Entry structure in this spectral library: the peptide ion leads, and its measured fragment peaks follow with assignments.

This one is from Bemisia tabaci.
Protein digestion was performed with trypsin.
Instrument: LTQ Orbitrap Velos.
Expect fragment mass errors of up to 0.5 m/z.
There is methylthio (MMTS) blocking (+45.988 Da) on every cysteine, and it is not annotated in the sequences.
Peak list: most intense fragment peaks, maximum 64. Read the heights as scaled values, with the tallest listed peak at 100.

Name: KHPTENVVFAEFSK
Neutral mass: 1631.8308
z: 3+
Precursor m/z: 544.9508
[235.2, 4]
[365.1, 17]
[381.6, 5]
[390.1, 14]
[395.6, 8]
[402.5, 5]
[404.1, 47] b7++
[414.6, 14] y7++
[429.1, 11]
[431.1, 7]
[439.6, 20]
[444.7, 11]
[453.5, 100] b8++
[454.3, 8]
[499.1, 4]
[499.8, 12]
[509.2, 5]
[510.2, 9] y4
[526.9, 25] b9++
[528.0, 7]
[529.9, 4]
[531.4, 10]
[532.3, 4]
[533.3, 9]
[535.5, 8]
[536.5, 12]
[538.9, 13] precursor-H2O+++
[562.5, 8] b10++
[579.2, 7]
[581.3, 20] y5
[582.3, 5] y5 13C
[627.0, 5]
[638.3, 8]
[660.2, 7]
[678.4, 14]
[679.3, 4]
[684.5, 19] y12++
[690.6, 6]
[691.5, 6]
[700.1, 11]
[704.5, 5]
[709.4, 7]
[710.4, 4]
[728.3, 71] y6
[729.4, 32] y6 13C
[730.3, 7]
[739.7, 6]
[743.7, 5]
[744.4, 5]
[747.4, 4]
[748.6, 44]
[749.4, 8]
[753.1, 5] y13++
[759.4, 6]
[777.3, 7]
[806.4, 23] b7
[807.4, 7] b7 13C
[827.4, 27] y7
[828.4, 10] y7 13C
[829.5, 5]
[856.4, 20]
[857.4, 8]
[860.4, 6]
[905.4, 5] b8
$$$$
Confidence in the match: 0.99

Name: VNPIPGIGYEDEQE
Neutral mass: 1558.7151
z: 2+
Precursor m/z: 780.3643
[282.4, 2]
[311.4, 2]
[325.3, 2]
[396.5, 8] a4
[407.5, 2] b4-NH3
[424.4, 22] b4
[649.3, 1]
[674.4, 1]
[691.4, 9] b7
[722.2, 1]
[748.3, 2] b8
[771.0, 2]
[812.3, 1] y6
[840.2, 1]
[851.2, 1]
[869.2, 12] y7
[870.3, 2] y7 13C
[911.5, 1] b9
[1035.2, 1]
[1039.2, 1]
[1040.4, 1]
[1119.3, 2]
[1136.3, 100] y10
[1137.3, 29] y10 13C
[1284.5, 2]
$$$$
Confidence in the match: 0.99